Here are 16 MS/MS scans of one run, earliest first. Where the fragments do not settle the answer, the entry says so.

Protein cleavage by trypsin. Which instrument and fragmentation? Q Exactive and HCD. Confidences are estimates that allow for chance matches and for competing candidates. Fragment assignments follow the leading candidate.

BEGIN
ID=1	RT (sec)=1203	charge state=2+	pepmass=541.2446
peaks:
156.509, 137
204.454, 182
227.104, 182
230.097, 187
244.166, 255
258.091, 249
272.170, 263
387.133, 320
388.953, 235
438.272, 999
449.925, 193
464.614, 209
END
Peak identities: 244.166 y2+, 438.272 y4+, 258.091 b2+, 387.133 b3+, 230.097 a2+, 227.104 internal-PE
Peptide: C(cam)PEPC(cam)PPPK
P(correct): 0.60
Observed mass: 1080.475 Da

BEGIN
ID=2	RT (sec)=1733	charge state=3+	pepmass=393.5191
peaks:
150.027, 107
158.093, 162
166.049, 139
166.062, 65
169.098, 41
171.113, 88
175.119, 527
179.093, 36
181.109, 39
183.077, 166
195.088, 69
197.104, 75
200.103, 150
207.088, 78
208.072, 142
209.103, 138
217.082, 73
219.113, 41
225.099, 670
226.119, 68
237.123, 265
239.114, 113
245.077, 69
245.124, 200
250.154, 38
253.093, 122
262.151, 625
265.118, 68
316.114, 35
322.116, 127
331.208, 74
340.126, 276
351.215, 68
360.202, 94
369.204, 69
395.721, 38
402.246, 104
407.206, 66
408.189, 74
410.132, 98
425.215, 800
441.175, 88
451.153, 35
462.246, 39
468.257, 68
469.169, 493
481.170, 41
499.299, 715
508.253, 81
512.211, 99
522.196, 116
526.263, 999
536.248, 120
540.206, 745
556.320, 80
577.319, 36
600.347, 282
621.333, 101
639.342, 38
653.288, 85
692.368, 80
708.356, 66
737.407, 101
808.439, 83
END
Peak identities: 175.119 y1+, 262.151 y2+, 425.215 y3+, 526.263 y4+, 639.342 y5+, 225.099 b2+, 340.126 b3+, 469.169 b4+, 540.206 b5+, 653.288 b6+, 158.093 y1-NH3+, 245.124 y2-NH3+, 407.206 y3-H2O+, 408.189 y3-NH3+, 508.253 y4-H2O+, 621.333 y5-H2O+, 692.368 y6-H2O+, 207.088 b2-H2O+, 322.116 b3-H2O+, 451.153 b4-H2O+, 522.196 b5-H2O+, 197.104 a2+, 441.175 a4+, 512.211 a5+, 217.082 internal-DE-CO, 237.123 internal-TY-CO, 245.077 internal-DE, 253.093 internal-HD, 265.118 internal-TY, 316.114 internal-DEA
Peptide: SHDEALTYSR
P(correct): 0.99
Formula: C49H75N15O19; Monoisotopic mass: 1177.5364 Da; Intensity explained: 67%; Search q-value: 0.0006; Observed mass: 1177.535 Da

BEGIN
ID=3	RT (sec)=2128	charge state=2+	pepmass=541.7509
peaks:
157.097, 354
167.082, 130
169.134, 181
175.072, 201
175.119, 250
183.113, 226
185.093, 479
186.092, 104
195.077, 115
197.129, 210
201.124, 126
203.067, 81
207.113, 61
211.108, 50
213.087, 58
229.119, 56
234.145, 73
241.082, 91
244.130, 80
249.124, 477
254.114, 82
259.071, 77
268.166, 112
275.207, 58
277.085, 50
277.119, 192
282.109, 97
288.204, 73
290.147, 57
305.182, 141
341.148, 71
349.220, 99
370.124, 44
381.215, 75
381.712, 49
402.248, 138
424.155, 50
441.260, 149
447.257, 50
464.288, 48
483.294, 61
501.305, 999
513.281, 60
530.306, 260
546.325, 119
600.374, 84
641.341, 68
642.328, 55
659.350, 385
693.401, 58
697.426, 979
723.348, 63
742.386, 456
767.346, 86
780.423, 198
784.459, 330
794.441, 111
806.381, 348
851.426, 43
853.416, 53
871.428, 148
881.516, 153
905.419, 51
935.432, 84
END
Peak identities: 175.119 y1+, 288.204 y2+, 402.248 y3+, 530.306 y4+, 659.350 y5+, 806.381 y6+, 935.432 y7+, 277.119 b2+, 424.155 b3+, 513.281 y4-NH3+, 641.341 y5-H2O+, 642.328 y5-NH3+, 742.386 y6-CH4SO+, 871.428 y7-CH4SO+, 249.124 a2+
Peptide: FEM(ox)EQNLR
P(correct): 0.99
Formula: C45H71N13O16S; Monoisotopic mass: 1081.4862 Da; Intensity explained: 29%; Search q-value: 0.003; Observed mass: 1081.487 Da

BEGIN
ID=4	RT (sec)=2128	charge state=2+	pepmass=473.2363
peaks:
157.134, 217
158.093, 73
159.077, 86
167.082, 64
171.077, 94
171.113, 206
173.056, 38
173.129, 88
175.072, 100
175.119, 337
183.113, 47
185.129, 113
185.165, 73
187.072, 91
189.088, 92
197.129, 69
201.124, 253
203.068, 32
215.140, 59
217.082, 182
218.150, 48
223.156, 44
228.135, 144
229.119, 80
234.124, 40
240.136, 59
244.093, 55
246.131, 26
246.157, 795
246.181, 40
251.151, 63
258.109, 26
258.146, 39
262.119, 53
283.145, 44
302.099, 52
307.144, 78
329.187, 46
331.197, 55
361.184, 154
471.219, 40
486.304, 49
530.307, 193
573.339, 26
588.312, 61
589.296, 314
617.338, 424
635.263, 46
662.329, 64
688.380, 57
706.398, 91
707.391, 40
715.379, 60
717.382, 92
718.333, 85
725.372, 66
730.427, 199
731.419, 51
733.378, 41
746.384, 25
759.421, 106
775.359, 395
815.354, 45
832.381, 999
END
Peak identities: 175.119 y1+, 246.157 y2+, 361.184 y3+, 589.296 y5+, 718.333 y6+, 775.359 y7+, 832.381 y8+, 171.113 b2+, 228.135 b3+, 158.093 y1-NH3+, 815.354 y8-NH3+, 159.077 internal-GE-CO, 187.072 internal-GE, 201.124 internal-DI-CO, 229.119 internal-DI, 244.093 internal-GGE, 302.099 internal-GED
Peptide: LGGEDIDAR
P(correct): 0.99
Formula: C38H64N12O16; Monoisotopic mass: 944.4563 Da; Intensity explained: 53%; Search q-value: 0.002; Observed mass: 944.458 Da

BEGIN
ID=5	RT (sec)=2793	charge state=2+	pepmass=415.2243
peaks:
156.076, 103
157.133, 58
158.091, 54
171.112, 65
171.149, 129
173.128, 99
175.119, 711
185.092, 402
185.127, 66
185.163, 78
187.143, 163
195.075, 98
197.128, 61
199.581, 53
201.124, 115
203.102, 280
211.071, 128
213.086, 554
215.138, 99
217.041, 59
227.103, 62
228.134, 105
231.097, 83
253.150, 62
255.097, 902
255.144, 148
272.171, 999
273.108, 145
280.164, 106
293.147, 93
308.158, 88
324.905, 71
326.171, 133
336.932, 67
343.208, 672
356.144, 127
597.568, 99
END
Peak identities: none
Peptide: unidentified
Observed mass: 828.434 Da

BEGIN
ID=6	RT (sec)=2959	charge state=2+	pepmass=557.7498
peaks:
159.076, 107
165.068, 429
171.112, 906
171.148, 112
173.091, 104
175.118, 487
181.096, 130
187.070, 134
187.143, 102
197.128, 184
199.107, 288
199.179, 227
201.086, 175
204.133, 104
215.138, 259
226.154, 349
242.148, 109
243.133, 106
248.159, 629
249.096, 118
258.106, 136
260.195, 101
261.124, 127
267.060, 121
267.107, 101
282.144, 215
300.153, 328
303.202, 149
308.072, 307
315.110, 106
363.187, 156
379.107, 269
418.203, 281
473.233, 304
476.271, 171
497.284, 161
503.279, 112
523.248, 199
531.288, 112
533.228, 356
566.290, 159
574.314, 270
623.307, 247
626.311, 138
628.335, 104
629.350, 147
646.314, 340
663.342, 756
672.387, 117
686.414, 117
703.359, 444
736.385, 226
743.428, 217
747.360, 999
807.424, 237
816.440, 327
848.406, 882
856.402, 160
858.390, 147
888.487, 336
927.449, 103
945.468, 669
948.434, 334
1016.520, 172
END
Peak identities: 248.159 y2+, 363.187 y3+, 476.271 y4+, 623.307 y5+, 736.385 y6+, 807.424 y7+, 308.072 b2+, 379.107 b3+, 672.387 y6-CH4SO+, 743.428 y7-CH4SO+, 315.110 b3-CH4SO+
Peptide: M(ox)C(cam)AIM(ox)LDTK
P(correct): 0.90
Formula: C44H79N11O16S3; Monoisotopic mass: 1113.4868 Da; Intensity explained: 16%; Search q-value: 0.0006; Observed mass: 1113.485 Da

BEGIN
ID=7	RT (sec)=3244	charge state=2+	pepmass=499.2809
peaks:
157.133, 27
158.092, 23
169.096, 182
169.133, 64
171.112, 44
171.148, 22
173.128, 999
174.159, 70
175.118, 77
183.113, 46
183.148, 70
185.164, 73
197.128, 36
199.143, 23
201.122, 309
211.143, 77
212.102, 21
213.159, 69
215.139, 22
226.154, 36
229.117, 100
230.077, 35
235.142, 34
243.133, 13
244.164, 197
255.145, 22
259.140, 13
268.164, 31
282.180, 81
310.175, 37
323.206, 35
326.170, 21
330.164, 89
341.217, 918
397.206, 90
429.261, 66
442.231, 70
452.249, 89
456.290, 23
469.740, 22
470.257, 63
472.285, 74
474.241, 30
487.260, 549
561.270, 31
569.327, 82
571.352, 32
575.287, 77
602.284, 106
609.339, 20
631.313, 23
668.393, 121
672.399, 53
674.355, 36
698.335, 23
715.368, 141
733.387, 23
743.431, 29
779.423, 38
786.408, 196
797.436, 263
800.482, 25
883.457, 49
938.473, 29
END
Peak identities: 244.164 y2+, 341.217 y3+, 470.257 y4+, 569.327 y5+, 668.393 y6+, 797.436 y7+, 201.122 b2+, 330.164 b3+, 226.154 y2-H2O+, 323.206 y3-H2O+, 452.249 y4-H2O+, 779.423 y7-H2O+, 183.113 b2-H2O+, 173.128 a2+, 171.148 internal-VV-CO, 199.143 internal-VV, 215.139 internal-IE-CO, 229.117 internal-EV, 243.133 internal-IE, 326.170 internal-VEP
Peptide: SIEVVEPPK
P(correct): 0.95
Formula: C45H76N10O15; Monoisotopic mass: 996.5492 Da; Intensity explained: 55%; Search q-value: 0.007; Observed mass: 996.547 Da

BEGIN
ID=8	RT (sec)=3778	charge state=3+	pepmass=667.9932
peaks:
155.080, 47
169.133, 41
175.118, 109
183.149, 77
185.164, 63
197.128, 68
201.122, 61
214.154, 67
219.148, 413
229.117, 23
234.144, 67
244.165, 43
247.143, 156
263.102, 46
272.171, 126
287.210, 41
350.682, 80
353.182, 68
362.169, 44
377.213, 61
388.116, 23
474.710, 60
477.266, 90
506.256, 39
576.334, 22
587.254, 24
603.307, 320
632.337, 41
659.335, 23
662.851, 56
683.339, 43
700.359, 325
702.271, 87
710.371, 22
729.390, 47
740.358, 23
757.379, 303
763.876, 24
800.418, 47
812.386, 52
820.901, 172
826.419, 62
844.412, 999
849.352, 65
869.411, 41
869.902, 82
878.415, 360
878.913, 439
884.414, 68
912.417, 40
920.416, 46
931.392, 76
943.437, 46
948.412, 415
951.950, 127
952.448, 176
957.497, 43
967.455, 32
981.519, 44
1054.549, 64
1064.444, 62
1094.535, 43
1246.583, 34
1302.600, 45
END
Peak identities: 175.118 y1+, 377.213 y3+, 506.256 y4+, 603.307 y5+, 700.359 y6+, 350.682 y6++, 757.379 y7+, 844.412 y8+, 957.497 y9+, 1054.549 y10+, 662.851 y12++, 763.876 y14++, 820.901 y15++, 878.415 y16++, 951.950 y17++, 247.143 b2+, 362.169 b3+, 948.412 b8+, 474.710 b8++, 1302.600 b12+, 683.339 y6-NH3+, 740.358 y7-NH3+, 812.386 y15-NH3++, 869.411 y16-H2O++, 869.902 y16-NH3++, 943.437 y17-NH3++, 931.392 b8-NH3+, 219.148 a2+, 920.416 a8+, 155.080 internal-GP, 201.122 internal-LS, 263.102 internal-FD, 878.913 y16++ 13C, 952.448 y17++ 13C
Peptide: VFDNSDRNPLSGPPETTR
P(correct): 0.99
Formula: C84H132N26O31; Monoisotopic mass: 2000.9552 Da; Intensity explained: 78%; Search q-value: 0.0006; Observed mass: 2000.958 Da

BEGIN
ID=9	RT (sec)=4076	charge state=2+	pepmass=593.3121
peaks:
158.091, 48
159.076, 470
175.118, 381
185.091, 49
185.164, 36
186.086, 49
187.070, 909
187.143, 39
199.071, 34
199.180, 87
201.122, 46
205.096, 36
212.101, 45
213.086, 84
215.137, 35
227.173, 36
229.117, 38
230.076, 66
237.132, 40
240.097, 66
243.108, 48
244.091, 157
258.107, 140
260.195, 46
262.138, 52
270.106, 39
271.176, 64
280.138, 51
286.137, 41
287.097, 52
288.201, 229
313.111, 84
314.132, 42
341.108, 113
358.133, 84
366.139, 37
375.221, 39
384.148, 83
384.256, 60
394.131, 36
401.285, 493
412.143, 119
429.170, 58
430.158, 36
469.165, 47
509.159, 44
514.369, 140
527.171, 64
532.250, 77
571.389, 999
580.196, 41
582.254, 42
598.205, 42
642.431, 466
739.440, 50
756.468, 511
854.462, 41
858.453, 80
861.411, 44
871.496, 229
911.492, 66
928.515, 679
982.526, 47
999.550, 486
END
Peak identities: 175.118 y1+, 288.201 y2+, 401.285 y3+, 642.431 y6+, 756.468 y7+, 871.496 y8+, 928.515 y9+, 999.550 y10+, 187.070 b2+, 258.107 b3+, 430.158 b5+, 158.091 y1-NH3+, 271.176 y2-NH3+, 384.256 y3-NH3+, 739.440 y7-NH3+, 854.462 y8-NH3+, 911.492 y9-NH3+, 982.526 y10-NH3+, 240.097 b3-H2O+, 412.143 b5-H2O+, 527.171 b6-NH3+, 159.076 a2+, 199.180 internal-LL-CO, 227.173 internal-LL, 230.076 internal-DN, 244.091 internal-AGD, 287.097 internal-GDN, 358.133 internal-AGDN
Peptide: GEAGDNIGALLR
P(correct): 0.99
Formula: C49H84N16O18; Monoisotopic mass: 1184.6149 Da; Intensity explained: 68%; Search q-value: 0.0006; Observed mass: 1184.610 Da

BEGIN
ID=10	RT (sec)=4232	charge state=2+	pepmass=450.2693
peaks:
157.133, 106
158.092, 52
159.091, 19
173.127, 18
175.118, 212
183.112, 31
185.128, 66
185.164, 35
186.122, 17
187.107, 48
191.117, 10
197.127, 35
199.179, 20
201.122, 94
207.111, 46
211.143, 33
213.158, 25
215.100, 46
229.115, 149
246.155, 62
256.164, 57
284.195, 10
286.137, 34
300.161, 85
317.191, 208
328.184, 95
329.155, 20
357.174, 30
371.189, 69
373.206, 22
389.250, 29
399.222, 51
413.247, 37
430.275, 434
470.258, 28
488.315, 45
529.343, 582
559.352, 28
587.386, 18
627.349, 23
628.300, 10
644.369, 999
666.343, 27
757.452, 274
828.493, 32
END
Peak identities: 175.118 y1+, 246.155 y2+, 317.191 y3+, 430.275 y4+, 529.343 y5+, 644.369 y6+, 757.452 y7+, 828.493 y8+, 256.164 b3+, 371.189 b4+, 470.258 b5+, 158.092 y1-NH3+, 300.161 y3-NH3+, 413.247 y4-NH3+, 157.133 internal-AI-CO, 185.128 internal-AI, 185.164 internal-VL-CO, 187.107 internal-DV-CO, 201.122 internal-ID-CO, 213.158 internal-VL, 215.100 internal-DV, 229.115 internal-ID, 284.195 internal-VLA, 328.184 internal-IDV, 399.222 internal-AIDV
Peptide: AAIDVLAAR
P(correct): 0.99
Formula: C39H70N12O12; Monoisotopic mass: 898.5236 Da; Intensity explained: 88%; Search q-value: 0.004; Observed mass: 898.524 Da

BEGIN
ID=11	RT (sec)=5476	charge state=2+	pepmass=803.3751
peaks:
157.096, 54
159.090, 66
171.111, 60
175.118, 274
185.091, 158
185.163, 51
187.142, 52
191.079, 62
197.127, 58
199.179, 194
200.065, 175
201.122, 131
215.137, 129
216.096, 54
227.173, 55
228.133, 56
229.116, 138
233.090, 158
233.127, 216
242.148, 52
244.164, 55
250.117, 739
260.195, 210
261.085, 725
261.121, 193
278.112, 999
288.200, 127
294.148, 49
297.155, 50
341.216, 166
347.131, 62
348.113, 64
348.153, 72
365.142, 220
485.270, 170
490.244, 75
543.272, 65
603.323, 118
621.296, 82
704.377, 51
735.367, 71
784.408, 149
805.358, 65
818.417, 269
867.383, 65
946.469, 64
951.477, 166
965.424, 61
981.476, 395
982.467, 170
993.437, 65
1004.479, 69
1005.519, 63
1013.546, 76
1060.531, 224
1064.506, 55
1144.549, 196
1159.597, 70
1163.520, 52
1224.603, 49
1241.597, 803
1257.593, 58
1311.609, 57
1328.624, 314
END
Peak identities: 260.195 y2+, 490.244 y4+, 603.323 y5+, 704.377 y6+, 818.417 y7+, 981.476 y8+, 1144.549 y9+, 1241.597 y10+, 621.296 y10++, 1328.624 y11+, 278.112 b2+, 365.142 b3+, 1311.609 y11-NH3+, 261.085 b2-NH3+, 347.131 b3-H2O+, 348.113 b3-NH3+, 250.117 a2+, 157.096 internal-SP-CO, 185.091 internal-SP, 187.142 internal-TI-CO, 197.127 internal-TI-H2O, 201.122 internal-ID-CO, 215.137 internal-TI, 216.096 internal-NT, 229.116 internal-ID, 233.127 internal-PY-CO, 261.121 internal-PY, 348.153 internal-YSP
Peptide: NYSPYYNTIDDLK
P(correct): 0.99
Formula: C73H104N16O25; Monoisotopic mass: 1604.7359 Da; Intensity explained: 66%; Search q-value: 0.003; Observed mass: 1604.736 Da

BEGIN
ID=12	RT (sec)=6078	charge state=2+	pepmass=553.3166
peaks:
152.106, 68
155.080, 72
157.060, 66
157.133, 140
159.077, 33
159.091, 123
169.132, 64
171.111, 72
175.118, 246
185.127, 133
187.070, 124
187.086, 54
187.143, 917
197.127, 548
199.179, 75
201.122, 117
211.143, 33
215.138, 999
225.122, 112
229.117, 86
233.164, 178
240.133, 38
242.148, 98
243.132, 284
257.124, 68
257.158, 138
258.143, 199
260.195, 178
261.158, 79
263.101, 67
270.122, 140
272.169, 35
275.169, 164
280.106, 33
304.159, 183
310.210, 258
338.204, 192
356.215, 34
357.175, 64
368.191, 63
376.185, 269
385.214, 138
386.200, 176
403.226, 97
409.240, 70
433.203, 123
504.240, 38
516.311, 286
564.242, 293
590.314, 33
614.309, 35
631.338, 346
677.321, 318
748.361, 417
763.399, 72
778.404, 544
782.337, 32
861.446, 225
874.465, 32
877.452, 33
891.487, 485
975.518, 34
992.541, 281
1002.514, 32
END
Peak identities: 275.169 y2+, 403.226 y3+, 516.311 y4+, 631.338 y5+, 778.404 y6+, 891.487 y7+, 992.541 y8+, 215.138 b2+, 590.314 b5+, 257.158 y2-H2O+, 258.143 y2-NH3+, 385.214 y3-H2O+, 386.200 y3-NH3+, 614.309 y5-NH3+, 874.465 y7-NH3+, 197.127 b2-H2O+, 310.210 b3-H2O+, 187.143 a2+, 201.122 internal-DL-CO, 229.117 internal-DL, 233.164 internal-LF-CO, 242.148 internal-LQ, 257.124 internal-QQ, 261.158 internal-LF, 263.101 internal-FD, 357.175 internal-DLQ, 376.185 internal-LFD, 504.240 internal-FDLQ
Peptide: ITLFDLQQK
P(correct): 0.99
Formula: C51H84N12O15; Monoisotopic mass: 1104.6179 Da; Intensity explained: 61%; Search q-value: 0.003; Observed mass: 1104.619 Da

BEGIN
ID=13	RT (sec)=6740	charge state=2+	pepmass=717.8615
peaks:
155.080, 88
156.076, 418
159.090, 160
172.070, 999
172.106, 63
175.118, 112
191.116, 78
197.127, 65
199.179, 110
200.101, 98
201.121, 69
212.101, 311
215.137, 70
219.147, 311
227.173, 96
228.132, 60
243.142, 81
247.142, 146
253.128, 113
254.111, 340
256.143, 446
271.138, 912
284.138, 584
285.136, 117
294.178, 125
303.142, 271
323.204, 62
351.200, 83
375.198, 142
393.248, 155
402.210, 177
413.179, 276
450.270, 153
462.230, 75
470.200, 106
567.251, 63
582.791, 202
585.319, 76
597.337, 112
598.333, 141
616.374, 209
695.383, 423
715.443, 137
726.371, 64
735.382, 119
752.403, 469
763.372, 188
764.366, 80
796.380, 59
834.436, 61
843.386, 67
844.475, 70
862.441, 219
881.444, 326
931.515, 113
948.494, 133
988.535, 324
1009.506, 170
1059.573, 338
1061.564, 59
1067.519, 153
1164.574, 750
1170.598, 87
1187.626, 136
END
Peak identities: 156.076 y1+, 303.142 y2+, 402.210 y3+, 598.333 y5+, 695.383 y6+, 752.403 y7+, 881.444 y8+, 1067.519 y9+, 1164.574 y10+, 582.791 y10++, 172.070 b2+, 271.138 b3+, 253.128 b3-H2O+, 254.111 b3-NH3+, 243.142 a3+, 155.080 internal-GP, 197.127 internal-VP, 256.143 internal-PW-CO, 284.138 internal-PW, 294.178 internal-PPV, 351.200 internal-GPPV, 393.248 internal-PPVV, 413.179 internal-PWE, 470.200 internal-PWEG, 567.251 internal-PWEGP, 159.090 imm W
Peptide: NGVPWEGPPVVFH
P(correct): 0.99
Formula: C69H95N17O17; Monoisotopic mass: 1433.7092 Da; Intensity explained: 62%; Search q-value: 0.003; Observed mass: 1433.708 Da
Likely interfering peptide: FVQAGSEVSALLGR, charge 2, m/z 717.39; its peaks: 175.118 y1+, 247.142 b2+, 375.198 b3+, 616.374 y6+, 715.443 y7+, 931.515 y9+, 988.535 y10+, 1059.573 y11+, 1187.626 y12+

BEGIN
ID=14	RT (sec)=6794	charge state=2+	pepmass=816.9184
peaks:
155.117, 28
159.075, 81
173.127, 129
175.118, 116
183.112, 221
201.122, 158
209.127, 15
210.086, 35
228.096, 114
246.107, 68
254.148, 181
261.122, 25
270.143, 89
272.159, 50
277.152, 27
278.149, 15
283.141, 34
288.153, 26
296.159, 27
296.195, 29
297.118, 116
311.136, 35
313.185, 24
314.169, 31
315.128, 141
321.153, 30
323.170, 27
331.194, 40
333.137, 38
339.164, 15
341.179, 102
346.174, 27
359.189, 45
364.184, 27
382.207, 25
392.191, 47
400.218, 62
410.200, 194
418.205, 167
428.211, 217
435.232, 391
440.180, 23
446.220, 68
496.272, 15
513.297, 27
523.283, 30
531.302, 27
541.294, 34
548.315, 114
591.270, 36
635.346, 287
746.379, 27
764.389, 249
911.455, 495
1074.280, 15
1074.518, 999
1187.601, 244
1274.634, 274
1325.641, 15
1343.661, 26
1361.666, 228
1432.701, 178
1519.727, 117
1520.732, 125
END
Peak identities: 175.118 y1+, 435.232 y3+, 548.315 y4+, 635.346 y5+, 764.389 y6+, 911.455 y7+, 1074.518 y8+, 1187.601 y9+, 1274.634 y10+, 1361.666 y11+, 1432.701 y12+, 1519.727 y13+, 201.122 b2+, 272.159 b3+, 359.189 b4+, 446.220 b5+, 321.153 y2-NH3+, 418.205 y3-NH3+, 746.379 y6-H2O+, 1343.661 y11-H2O+, 183.112 b2-H2O+, 254.148 b3-H2O+, 341.179 b4-H2O+, 428.211 b5-H2O+, 541.294 b6-H2O+, 173.127 a2+, 331.194 a4+, 159.075 internal-SA, 228.096 internal-SAS-H2O, 246.107 internal-SAS, 261.122 internal-PY, 270.143 internal-SSI-H2O, 277.152 internal-IY, 283.141 internal-YF-CO, 288.153 internal-SSI, 311.136 internal-YF, 333.137 internal-SASS, 346.174 internal-SIY-H2O, 364.184 internal-SIY, 440.180 internal-YFE, 1520.732 y13+ 13C
Peptide: ISASSIYFESLPYR
P(correct): 0.99
Formula: C76H113N17O23; Monoisotopic mass: 1631.8195 Da; Intensity explained: 86%; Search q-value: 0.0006; Observed mass: 1631.822 Da

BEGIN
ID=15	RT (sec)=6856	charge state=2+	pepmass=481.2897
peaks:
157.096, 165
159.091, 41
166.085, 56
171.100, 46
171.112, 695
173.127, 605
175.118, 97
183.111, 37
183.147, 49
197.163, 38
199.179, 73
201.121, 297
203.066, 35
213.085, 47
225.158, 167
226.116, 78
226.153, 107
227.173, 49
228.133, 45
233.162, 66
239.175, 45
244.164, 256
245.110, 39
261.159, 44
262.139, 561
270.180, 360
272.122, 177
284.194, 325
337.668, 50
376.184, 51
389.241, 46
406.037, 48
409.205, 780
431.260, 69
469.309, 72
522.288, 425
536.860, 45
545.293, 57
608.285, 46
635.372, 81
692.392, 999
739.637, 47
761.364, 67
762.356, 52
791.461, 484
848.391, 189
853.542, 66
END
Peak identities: 262.139 y2+, 409.205 y3+, 522.288 y4+, 635.372 y5+, 692.392 y6+, 791.461 y7+, 171.112 b2+, 270.180 b3+, 245.110 y2-NH3+, 157.096 internal-VG, 199.179 internal-II-CO, 227.173 internal-II, 233.162 internal-IF-CO, 261.159 internal-IF, 284.194 internal-GII, 376.184 internal-IFD, 431.260 internal-GIIF
Peptide: GLVGIIFDK
P(correct): 0.95
Formula: C46H76N10O12; Monoisotopic mass: 960.5644 Da; Intensity explained: 64%; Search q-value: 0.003; Observed mass: 960.565 Da

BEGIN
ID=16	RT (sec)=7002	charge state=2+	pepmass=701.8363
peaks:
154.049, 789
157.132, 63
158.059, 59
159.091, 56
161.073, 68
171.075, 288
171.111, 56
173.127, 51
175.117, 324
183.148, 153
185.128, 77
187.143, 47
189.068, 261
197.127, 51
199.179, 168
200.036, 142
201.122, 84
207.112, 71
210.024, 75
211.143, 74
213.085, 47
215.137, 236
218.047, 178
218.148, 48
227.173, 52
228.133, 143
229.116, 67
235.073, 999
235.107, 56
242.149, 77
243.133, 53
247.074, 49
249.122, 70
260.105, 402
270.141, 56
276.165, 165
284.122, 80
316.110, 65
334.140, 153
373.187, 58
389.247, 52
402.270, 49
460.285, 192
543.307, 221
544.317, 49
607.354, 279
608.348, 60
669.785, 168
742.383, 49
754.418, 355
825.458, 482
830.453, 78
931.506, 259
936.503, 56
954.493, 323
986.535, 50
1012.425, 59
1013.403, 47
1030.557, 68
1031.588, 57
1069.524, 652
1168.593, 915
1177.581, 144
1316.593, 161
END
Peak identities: 175.117 y1+, 276.165 y2+, 389.247 y3+, 460.285 y4+, 607.354 y5+, 754.418 y6+, 825.458 y7+, 954.493 y8+, 1069.524 y9+, 1168.593 y10+, 235.073 b2+, 334.140 b3+, 171.075 b2-CH4SO+, 270.141 b3-CH4SO+, 157.132 internal-AL-CO, 185.128 internal-AL, 187.143 internal-LT-CO, 197.127 internal-LT-H2O, 215.137 internal-LT, 316.110 internal-DEA
Peptide: SM(ox)VDEAFFALTR
P(correct): 0.99
Formula: C62H95N15O20S; Monoisotopic mass: 1401.6599 Da; Intensity explained: 53%; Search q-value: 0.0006; Observed mass: 1401.658 Da